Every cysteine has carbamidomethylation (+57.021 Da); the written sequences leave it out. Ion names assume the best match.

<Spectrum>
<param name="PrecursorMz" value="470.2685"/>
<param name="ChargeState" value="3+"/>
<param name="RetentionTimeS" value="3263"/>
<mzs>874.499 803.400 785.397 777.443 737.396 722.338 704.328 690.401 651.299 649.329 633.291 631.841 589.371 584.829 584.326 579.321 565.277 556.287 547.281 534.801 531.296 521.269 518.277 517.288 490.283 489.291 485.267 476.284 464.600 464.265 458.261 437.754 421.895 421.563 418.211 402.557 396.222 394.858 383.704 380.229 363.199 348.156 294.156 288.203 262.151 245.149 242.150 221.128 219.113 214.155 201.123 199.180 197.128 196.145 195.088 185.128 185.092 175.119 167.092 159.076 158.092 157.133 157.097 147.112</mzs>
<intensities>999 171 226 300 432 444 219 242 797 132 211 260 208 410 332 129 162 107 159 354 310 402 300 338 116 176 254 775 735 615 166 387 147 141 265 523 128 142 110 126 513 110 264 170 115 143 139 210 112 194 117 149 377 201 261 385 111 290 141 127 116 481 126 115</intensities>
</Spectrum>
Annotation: 175.119 [y1], 262.151 [y2], 363.199 [y3], 476.284 [y4], 589.371 [y5], 777.443 [y7], 874.499 [y8], 437.754 [y8 2+], 534.801 [y10 2+], 584.326 [y11 2+], 242.150 [b2], 158.092 [y1-NH3], 380.229 [b4-H2O], 517.288 [b5-H2O], 518.277 [b5-NH3], 803.400 [b8-NH3], 458.261 [b9-H2O 2+], 214.155 [a2], 464.265 [precursor-H2O 3+], 464.600 [precursor-NH3 3+], 157.097 [internal VG], 167.092 [internal GH-CO], 185.092 [internal PS], 195.088 [internal GH], 294.156 [internal VGH], 584.829 [y11 2+ isotope]
Potential peptides:
1) QIVGHPSTILTSR (confidence 99%)
Elemental formula: C61H105N19O19
Monoisotopic mass: 1407.7834 Da
Mass error: +0.2 ppm
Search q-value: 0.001
From protein: Carbon catabolite repressor protein 4 homolog 2 (CCR4-2, Q9M2F8)
Position in protein: 203-215
Protein's organism: Arabidopsis thaliana
Order not shown by the fragments: Q1-I2, G4-H5, S7-T8

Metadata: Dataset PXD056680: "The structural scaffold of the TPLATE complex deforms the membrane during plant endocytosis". The biological material was derived from Arabidopsis thaliana. The digestion used trypsin.